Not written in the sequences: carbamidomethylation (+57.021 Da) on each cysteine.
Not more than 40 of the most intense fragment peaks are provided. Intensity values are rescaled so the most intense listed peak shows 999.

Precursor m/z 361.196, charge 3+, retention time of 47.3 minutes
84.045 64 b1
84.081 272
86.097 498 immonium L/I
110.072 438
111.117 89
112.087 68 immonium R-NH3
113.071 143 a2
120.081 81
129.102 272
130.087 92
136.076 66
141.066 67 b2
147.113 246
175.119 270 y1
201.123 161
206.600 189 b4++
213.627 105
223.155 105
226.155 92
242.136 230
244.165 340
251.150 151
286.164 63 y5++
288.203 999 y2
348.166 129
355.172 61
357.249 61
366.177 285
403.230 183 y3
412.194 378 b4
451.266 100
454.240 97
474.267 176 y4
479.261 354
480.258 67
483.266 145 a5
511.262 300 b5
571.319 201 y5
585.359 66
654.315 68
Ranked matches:
* [Delta:H(2)C(2)]-GGDRVPADLR [likely]
* [Delta:H(2)C(2)]-GGDRVPADIR [unlikely]
The sequence fits with Ile and with Leu.
Observed mass: 1080.566 Da

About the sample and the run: Sampled organism(s): Mus musculus. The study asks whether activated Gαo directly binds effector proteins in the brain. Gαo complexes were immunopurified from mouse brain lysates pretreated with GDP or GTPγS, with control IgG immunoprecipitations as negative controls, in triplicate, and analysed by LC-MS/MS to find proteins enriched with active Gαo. Sample conditions: material: whole brain lysate immunoprecipitate; treatment: anti-Gαo IP, GDP; dose: 100 µM nucleotide; extract: gel plug in-gel tryptic digest. Protein digestion was performed with trypsin. The mass spectrometer was Q Exactive Plus.